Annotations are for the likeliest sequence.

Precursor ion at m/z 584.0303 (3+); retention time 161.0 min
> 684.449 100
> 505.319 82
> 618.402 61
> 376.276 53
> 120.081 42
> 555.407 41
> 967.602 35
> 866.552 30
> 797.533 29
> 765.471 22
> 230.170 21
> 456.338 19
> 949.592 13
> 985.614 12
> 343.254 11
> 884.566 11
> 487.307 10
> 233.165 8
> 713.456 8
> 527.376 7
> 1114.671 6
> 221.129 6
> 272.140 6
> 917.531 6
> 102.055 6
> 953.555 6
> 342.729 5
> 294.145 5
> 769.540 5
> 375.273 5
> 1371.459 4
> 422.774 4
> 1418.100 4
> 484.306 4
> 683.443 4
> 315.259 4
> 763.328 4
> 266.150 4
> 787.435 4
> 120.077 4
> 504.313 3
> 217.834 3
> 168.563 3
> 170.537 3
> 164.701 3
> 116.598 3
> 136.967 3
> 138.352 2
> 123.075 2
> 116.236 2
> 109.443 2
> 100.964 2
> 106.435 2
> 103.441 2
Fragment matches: 376.276 is y1+ +K[+229.1629], 505.319 is y2+ +E, 618.402 is y3+ +L, 765.471 is y4+ +F, 953.555 is y6+ +ST, 343.254 is b1+ +[+229.1629]-I, 456.338 is b2+ +L, 555.407 is b3+ +V, 684.449 is b4+ +E, 797.533 is b5+ +L, 884.566 is b6+ +S, 985.614 is b7+ +T, 487.307 is y2-H2O+, 866.552 is b6-H2O+, 967.602 is b7-H2O+, 1114.671 is b8-H2O+, 315.259 is a1+, 769.540 is a5+, 102.055 is immonium E, 120.081 is immonium F, 230.170 is whole tag
Best match: [+229.1629]-ILVELSTFLEK[+229.1629]
Reliability: confident, 99%
Competing matches: nothing close
Mods: a TMT 6/10/11-plex tag on the N-terminus and a TMT 6/10/11-plex tag on K11; Molecular formula: C77[13C]8H142N14[15N]2O22; Mass error: -0.2 ppm; Share of listed intensity explained: 81%; Backbone bonds with an ion: 10 of 10; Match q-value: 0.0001; From protein: C2 domain-containing protein (MYOF, A0ABI7XJ63); Location: 537-547; Observed mass: 1749.069 Da

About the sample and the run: The material is from Felis catus. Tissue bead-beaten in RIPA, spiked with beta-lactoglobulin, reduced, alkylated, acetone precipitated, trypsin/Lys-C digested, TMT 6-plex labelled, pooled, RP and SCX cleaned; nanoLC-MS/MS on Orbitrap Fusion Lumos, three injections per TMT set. Sample conditions: material: kidney medulla. The protease here was trypsin. Recorded on Orbitrap Fusion Lumos.